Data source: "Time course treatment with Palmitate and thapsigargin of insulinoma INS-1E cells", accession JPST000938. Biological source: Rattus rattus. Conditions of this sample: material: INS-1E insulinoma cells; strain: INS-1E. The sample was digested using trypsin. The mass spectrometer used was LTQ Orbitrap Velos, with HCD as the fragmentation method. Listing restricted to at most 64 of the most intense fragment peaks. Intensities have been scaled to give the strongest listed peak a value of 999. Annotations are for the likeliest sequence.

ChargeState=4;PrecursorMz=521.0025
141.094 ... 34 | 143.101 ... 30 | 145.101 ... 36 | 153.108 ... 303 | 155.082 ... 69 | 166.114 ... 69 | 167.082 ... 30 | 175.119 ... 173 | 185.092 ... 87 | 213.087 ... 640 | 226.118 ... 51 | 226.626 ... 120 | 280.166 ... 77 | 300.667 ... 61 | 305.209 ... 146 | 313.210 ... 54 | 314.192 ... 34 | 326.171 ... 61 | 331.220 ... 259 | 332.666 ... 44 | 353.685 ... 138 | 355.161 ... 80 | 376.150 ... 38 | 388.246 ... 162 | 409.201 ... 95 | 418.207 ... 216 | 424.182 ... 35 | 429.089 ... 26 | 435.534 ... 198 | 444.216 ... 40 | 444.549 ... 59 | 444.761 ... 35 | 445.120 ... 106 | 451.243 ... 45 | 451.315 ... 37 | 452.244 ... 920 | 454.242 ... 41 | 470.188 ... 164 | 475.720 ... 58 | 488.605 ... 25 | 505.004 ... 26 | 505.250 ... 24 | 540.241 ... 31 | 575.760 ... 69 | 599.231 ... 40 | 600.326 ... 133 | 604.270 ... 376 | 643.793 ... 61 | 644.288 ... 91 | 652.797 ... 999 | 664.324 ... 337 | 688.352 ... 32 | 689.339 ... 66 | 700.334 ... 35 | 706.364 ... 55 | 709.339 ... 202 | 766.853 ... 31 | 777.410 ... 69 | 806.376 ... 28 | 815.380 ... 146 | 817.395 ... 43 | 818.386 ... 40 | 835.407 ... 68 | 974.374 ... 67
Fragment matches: PG internal = 155.082, y2++ = 166.114, y1+ = 175.119, PD-CO internal = 185.092, PD internal = 213.087, PGA internal = 226.118, intact tag = 305.209, y2-H2O+ = 313.210, y2-NH3+ = 314.192, PDL internal = 326.171, y2+ = 331.220, y5++ = 353.685, PGAE internal = 355.161, PYD internal = 376.150, y6-H2O++ = 409.201, y6++ = 418.207, y11+++ = 435.534, b1+ = 452.244, PGAED internal = 470.188, y7++ = 475.720, prec-CH4SO++++ = 505.004, prec-CH4SO++++ isotope = 505.250, y8++ = 540.241, y9++ = 575.760, PGAEDE internal = 599.231, b3-CH4SO+ = 600.326, y10++ = 604.270, y11-H2O++ = 643.793, y11-NH3++ = 644.288, y11++ = 652.797, b3+ = 664.324, y5-H2O+ = 688.352, y5-NH3+ = 689.339, y12-H2O++ = 700.334, y5+ = 706.364, y12++ = 709.339, y13++ = 766.853, b4+ = 777.410, y14-H2O++ = 806.376, y14++ = 815.380, y6-H2O+ = 817.395, y6-NH3+ = 818.386, y6+ = 835.407
Proposed peptides:
#1 [+304.2054]-M[+15.9949]PDLPGAEDEPYDRR (confident)
PTMs: an iTRAQ 8-plex tag on the N-terminus and oxidation on M1
Chemical formula: C81[13C]7H137N24[15N]O31S
Precursor error: -1.4 ppm
Backbone bonds with an ion: 12 of 14
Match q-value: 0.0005
Source protein: Kynurenine--oxoglutarate transaminase 1 (Kyat1, Q08415)
Location: 351-365